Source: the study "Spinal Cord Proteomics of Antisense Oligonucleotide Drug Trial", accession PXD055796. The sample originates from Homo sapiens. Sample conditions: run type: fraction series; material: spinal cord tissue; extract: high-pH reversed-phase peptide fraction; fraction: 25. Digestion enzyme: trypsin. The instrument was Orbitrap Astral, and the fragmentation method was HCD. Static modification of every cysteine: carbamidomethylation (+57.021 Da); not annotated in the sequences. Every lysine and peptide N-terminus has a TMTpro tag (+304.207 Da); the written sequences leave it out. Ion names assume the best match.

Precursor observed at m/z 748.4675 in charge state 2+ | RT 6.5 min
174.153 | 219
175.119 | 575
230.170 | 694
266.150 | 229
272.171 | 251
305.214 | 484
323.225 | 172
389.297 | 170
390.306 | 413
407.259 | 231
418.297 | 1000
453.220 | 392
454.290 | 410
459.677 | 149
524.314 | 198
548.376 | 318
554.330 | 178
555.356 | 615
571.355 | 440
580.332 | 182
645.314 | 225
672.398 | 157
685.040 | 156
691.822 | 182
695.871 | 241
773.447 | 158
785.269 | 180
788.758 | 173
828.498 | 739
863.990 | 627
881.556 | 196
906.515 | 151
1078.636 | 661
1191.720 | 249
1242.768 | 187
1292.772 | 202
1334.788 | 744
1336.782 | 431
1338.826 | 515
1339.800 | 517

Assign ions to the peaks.
175.119 is y1 +R, 571.355 is y5, 672.398 is y6 +T, 828.498 is y8 +GV, 1078.636 is y10 +HL, 418.297 is b1 +L, 555.356 is b2 +H, 554.330 is y5-17, 454.290 is b6-18^2, 390.306 is a1, 305.214 is intact tag

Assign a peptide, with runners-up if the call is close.
LHLGVTPSVIR (high)

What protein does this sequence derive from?
Tripeptidyl-peptidase 1 (TPP1, O14773), residues 196 to 206.

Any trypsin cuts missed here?
None present.

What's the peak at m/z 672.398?
It is y6 at m/z 672.398: the last 6 residues (TPSVIR), charge 1+.

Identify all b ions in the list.
b1 and b2.